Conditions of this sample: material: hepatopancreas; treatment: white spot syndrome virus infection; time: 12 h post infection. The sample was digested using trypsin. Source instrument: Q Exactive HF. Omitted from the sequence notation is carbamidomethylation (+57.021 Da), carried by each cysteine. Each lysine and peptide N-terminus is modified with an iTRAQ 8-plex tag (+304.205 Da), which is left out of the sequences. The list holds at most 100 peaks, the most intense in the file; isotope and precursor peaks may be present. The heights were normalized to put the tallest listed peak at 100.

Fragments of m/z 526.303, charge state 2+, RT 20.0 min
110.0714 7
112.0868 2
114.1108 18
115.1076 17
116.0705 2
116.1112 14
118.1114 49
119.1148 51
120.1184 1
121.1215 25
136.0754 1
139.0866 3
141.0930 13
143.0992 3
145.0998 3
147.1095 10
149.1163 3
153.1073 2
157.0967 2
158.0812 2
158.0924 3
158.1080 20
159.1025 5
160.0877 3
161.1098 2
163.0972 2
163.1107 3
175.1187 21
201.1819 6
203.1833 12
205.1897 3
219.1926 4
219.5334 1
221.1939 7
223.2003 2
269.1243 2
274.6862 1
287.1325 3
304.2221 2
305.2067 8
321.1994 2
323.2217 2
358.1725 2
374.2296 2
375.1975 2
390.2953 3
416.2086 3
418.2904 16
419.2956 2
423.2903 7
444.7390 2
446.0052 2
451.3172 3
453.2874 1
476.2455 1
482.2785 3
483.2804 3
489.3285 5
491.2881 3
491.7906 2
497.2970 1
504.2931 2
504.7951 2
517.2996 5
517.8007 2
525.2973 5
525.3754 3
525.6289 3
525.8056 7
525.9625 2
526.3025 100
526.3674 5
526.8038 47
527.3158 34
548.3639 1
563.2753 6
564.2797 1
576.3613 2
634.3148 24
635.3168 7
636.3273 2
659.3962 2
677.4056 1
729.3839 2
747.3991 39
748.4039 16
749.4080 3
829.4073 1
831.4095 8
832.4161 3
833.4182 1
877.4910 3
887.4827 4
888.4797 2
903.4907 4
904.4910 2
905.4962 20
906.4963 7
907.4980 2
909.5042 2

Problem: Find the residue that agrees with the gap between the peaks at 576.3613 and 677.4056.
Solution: A residue mass of 101.0477, that of threonine (T), matches the observed gap of 101.0443.

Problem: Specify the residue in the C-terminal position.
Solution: Residue: arginine (R).

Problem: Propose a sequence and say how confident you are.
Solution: IASTAER, near certain, 99%

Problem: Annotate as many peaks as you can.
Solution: y1 175.1187; y3 375.1975; y4 476.2455; y5 563.2753; y6 634.3148; b1 418.2904; b2 489.3285; b3 576.3613; b4 677.4056; b6 877.4910; y1-NH3 158.0924; y2-NH3 287.1325; y3-NH3 358.1725; b4-H2O 659.3962; a1 390.2953; a3 548.3639; parent-H2O(2+) 517.2996; parent(2+) 526.3025; R-NH3 immonium 112.0868; tag reporter 114.1108; tag reporter 115.1076; tag reporter 116.1112; tag reporter 118.1114; tag reporter 119.1148; tag reporter 120.1184; tag reporter 121.1215; b1 isotope 419.2956; parent-H2O(2+) isotope 517.8007; parent(2+) isotope 526.8038; y5 isotope 564.2797; y6 isotope 635.3168